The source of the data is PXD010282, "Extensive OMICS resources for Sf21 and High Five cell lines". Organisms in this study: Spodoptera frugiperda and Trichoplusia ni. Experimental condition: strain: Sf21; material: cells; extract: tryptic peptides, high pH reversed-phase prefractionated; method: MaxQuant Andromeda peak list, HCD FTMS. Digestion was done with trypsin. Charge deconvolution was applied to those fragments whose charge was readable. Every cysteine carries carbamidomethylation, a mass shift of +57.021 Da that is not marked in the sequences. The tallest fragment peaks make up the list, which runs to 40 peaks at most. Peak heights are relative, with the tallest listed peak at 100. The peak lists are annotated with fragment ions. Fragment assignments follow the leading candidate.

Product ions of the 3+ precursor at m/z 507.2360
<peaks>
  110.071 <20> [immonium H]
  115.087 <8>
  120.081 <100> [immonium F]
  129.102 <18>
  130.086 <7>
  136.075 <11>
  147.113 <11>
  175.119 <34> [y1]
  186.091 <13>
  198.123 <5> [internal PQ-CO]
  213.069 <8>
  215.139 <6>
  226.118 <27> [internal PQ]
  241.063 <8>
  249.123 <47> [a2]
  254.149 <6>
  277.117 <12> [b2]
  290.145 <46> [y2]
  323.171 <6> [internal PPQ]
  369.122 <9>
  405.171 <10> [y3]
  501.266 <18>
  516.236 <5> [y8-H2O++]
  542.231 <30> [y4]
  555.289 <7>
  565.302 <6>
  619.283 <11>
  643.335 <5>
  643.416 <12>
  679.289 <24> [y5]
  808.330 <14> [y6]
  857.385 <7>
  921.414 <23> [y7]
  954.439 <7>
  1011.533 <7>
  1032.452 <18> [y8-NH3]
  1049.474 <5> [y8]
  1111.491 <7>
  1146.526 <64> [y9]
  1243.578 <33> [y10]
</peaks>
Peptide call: FEPPQIEHHDDR, probability 0.99
Molecular formula: C66H94N20O22
Monoisotopic mass: 1518.6852 Da
Bonds covered: 10 of 11
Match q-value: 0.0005
From protein: SFRICE_015359 (LOC118276274, A0A2H1V4Y9)
Protein positions: 45-56
Neutral mass: 1518.686 Da
Order not fixed by the main ion series: F1-E2